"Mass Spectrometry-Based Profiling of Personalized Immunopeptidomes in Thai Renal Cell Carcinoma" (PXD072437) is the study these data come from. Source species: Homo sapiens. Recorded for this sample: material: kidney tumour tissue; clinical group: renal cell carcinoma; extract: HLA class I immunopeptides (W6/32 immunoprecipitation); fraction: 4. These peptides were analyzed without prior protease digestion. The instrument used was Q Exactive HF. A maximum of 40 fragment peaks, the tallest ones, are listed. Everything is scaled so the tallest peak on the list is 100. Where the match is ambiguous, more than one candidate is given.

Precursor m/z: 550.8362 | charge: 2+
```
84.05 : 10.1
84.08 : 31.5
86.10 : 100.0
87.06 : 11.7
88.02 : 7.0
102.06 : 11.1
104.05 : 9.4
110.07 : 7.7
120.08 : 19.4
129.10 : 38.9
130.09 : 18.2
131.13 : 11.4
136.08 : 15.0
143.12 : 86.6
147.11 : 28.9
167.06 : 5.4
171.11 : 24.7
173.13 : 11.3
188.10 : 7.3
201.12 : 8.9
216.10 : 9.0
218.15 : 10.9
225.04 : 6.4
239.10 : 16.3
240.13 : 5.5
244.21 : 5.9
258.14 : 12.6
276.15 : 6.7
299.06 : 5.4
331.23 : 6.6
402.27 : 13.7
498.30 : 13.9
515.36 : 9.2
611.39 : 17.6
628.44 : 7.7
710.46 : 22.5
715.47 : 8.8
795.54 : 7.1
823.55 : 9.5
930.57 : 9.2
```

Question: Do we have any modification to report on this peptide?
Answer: No, none.

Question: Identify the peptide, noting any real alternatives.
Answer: AVNTSLIALAK
Est. probability: 0.99

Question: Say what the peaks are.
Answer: 84.08: K-17 immonium, 86.10: L/I immonium, 87.06: N immonium, 129.10: y1-18, 130.09: y1-17, 143.12: a2, 147.11: y1, 171.11: b2, 188.10: int(NT-28), 201.12: y2-17, 216.10: int(NT), 218.15: y2, 331.23: y3, 402.27: y4, 515.36: y5, 628.44: y6, 715.47: y7, 930.57: y9

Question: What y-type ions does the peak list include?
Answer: y1, y2, y3, y4, y5, y6, y7 and y9.

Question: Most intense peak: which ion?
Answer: Ion: L/I immonium. m/z: 86.10. Corresponds to the immonium ion of leucine or isoleucine.

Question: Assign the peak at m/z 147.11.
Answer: The annotation at m/z 147.11 is y1, which stands for the last residue (K), charge 1+.

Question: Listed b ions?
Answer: b2.